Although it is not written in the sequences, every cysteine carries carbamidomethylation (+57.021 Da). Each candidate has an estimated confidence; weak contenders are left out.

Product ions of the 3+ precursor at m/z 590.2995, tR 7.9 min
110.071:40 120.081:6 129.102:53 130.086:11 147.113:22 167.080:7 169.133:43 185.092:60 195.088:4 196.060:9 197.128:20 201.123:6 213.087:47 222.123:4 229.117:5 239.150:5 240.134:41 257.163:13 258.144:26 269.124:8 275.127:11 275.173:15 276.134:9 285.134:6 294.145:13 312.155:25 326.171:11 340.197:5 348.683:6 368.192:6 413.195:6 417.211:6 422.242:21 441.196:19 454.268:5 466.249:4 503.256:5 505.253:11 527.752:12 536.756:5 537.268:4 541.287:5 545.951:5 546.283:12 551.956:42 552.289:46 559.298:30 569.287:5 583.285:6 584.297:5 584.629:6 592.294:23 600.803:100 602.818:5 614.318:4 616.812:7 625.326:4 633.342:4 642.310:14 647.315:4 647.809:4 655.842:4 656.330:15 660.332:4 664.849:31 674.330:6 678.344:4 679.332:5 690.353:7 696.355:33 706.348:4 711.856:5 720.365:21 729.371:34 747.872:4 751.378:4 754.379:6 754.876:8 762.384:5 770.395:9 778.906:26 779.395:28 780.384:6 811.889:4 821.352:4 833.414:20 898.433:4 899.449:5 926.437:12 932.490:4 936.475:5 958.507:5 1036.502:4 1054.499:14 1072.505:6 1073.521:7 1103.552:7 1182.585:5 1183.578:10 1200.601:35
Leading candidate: DPVEKPGNVHHHFQK
Probability correct: 99%
Could also be: nothing close
Formula: C79H117N25O22
Calculated mass: 1767.8805 Da
Matched intensity: 78%
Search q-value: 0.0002
Order not shown by the fragments: G7-N8
Assigned peaks:
y1 +K 147.113
y2 +Q 275.173
y3 +F 422.242
y4 +H 559.298
y5 +H 696.355
y5^2+ 348.683
y6 +H 833.414
y6^2+ 417.211
y7 +V 932.490
y9 +GN 1103.552
y10 +P 1200.601
y10^2+ 600.803
y11^2+ +K 664.849
y12^2+ +E 729.371
y13^2+ +V 778.906
y14^3+ +P 551.956
b2 +DP 213.087
b3 +V 312.155
b4 +E 441.196
b5 +K 569.287
b9 936.475
b10 +H 1073.521
b10^2+ 537.268
b12^2+ +HH 674.330
b13^2+ +F 747.872
b14^2+ +Q 811.889
y1-H2O 129.102
y1-NH3 130.086
y2-NH3 258.144
y4-H2O 541.287
y5-NH3 679.332
y10-NH3 1183.578
y10-NH3^2+ 592.294
y11-NH3^2+ 656.330
y12-H2O^2+ 720.365
y13-NH3^2+ 770.395
b3-H2O 294.145
b7-NH3 706.348
a2 185.092
prec-H2O^3+ 584.297
prec-NH3^3+ 584.629
PV-CO internal 169.133
PV internal 197.128
VE-CO internal 201.123
VE internal 229.117
PGN internal 269.124
HH internal 275.127
FQ internal 276.134
HF internal 285.134
PVE internal 326.171
PGNV internal 368.192
HFQ internal 413.195
PVEK internal 454.268
PGNVH internal 505.253
PGNVHH internal 642.310
H immonium 110.071
F immonium 120.081
y14^3+ 13C 552.289

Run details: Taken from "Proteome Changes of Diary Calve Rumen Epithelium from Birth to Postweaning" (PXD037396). This one is from Bos taurus. Sample details: strain: Holstein; material: rumen epithelium. Digestion protease: trypsin. Measured on Q Exactive HF (HCD).